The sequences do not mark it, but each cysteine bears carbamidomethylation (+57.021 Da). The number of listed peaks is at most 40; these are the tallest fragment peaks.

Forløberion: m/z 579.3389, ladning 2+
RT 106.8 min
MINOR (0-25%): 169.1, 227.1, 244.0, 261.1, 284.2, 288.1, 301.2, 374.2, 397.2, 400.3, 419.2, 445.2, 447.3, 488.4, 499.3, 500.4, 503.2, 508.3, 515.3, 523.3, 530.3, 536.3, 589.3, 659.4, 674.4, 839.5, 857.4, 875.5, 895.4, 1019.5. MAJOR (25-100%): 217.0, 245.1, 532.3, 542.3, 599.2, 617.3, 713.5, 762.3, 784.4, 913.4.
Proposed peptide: IMEAITVVGPK
Chance of being right: 0.99
Monoisotopic mass: 1156.6526 Da | Error: +9.2 ppm | Bond coverage: 8 of 10 | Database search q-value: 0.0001 | From protein: 40S_ribosomal_protein_S16_putative/GeneDB:LmjF.26.0880/GeneDB:LmjF.26.0890 (CGC20_4950, A0A504XTN5) | Organism: Leishmania donovani | Observed mass: 1156.663 Da
Peaks accounted for:
m/z 217.0: a2
m/z 244.0: y2
m/z 245.1: b2
m/z 284.2: y3-NH3
m/z 301.2: y3
m/z 374.2: b3
m/z 400.3: y4
m/z 445.2: b4
m/z 499.3: y5
m/z 523.3: y10 2+
m/z 530.3: a5
m/z 659.4: b6
m/z 713.5: y7
m/z 784.4: y8
m/z 839.5: b8-H2O
m/z 857.4: b8
m/z 913.4: y9

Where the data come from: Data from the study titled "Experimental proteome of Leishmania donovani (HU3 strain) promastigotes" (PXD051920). The sample derives from Leishmania donovani. Conditions of this sample: strain: HU3; material: promastigote cells; time: mid-logarithmic growth phase; medium: RPMI with 10% fetal bovine serum and hemin. Digestion was done with trypsin. Data acquired on LTQ Orbitrap Velos. Fragment masses are of low resolution, good to about 0.5 m/z.